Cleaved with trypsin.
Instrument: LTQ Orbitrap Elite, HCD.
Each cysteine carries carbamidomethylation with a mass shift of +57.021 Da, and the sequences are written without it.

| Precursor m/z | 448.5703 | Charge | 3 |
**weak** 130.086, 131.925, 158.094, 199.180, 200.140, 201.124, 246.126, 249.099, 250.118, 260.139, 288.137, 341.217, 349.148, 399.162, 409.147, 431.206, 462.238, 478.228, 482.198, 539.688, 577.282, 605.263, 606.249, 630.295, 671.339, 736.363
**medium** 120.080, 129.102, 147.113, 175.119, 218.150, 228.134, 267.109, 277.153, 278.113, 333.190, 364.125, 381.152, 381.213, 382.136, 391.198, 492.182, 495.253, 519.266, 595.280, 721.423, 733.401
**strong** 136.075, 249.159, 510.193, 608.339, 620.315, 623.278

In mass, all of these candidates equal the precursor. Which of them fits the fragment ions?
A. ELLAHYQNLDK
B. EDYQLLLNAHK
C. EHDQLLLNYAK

Choice C (EHDQLLLNYAK). Matched b and y ion counts: 1 for A, 1 for B and 11 for C.

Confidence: 99%
Matched peaks: y1-H2O (129.102); y1-NH3 (130.086); imm. Y (136.075); y1 (147.113); y2-H2O (200.140); y2-NH3 (201.124); y2 (218.150); int LN (228.134); b2-H2O (249.099); int NY-CO (250.118); b2 (267.109); int NY (278.113); int LLN (341.217); int NYA (349.148); b3-H2O (364.125); int HDQ (381.152); y3 (381.213); b3 (382.136); int LNY (391.198); int LNYA (462.238); y4-NH3 (478.228); a4 (482.198); b4-H2O (492.182); y4 (495.253); b4 (510.193); a5 (595.280); b5-H2O (605.263); b5-NH3 (606.249); y5 (608.339); b5 (623.278); y6 (721.423); b6 (736.363)